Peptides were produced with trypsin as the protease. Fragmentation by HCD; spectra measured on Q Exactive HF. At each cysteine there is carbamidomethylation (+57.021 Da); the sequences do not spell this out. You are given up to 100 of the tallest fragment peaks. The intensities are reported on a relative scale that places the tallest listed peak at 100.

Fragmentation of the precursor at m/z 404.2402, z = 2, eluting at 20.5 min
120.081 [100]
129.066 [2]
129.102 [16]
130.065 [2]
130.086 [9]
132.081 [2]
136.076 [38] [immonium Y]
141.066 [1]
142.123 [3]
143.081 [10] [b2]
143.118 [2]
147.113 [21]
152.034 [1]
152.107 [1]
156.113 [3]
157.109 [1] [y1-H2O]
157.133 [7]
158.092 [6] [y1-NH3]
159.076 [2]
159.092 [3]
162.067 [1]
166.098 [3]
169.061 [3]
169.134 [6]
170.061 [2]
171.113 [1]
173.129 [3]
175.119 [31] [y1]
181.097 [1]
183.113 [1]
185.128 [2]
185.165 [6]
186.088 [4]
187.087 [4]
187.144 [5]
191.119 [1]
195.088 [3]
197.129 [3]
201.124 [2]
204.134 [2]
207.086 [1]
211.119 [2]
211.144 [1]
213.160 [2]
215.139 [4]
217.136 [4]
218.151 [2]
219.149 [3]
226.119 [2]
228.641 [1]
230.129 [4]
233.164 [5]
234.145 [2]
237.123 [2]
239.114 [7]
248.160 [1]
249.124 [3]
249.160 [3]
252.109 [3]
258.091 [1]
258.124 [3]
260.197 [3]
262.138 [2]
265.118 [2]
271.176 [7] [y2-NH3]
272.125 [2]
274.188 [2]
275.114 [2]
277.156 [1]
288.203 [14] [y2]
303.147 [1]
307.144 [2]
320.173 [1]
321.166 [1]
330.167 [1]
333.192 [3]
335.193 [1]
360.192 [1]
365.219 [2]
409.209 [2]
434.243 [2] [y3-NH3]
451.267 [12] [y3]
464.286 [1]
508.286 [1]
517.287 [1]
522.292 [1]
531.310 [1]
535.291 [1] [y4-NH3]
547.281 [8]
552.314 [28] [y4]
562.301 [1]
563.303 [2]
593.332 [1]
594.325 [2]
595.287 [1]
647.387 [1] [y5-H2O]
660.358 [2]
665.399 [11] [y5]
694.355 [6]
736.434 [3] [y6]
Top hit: AALTYIR (low) or AAITYIR (low)
The sequence fits with Ile and with Leu.
Measured neutral mass: 806.466 Da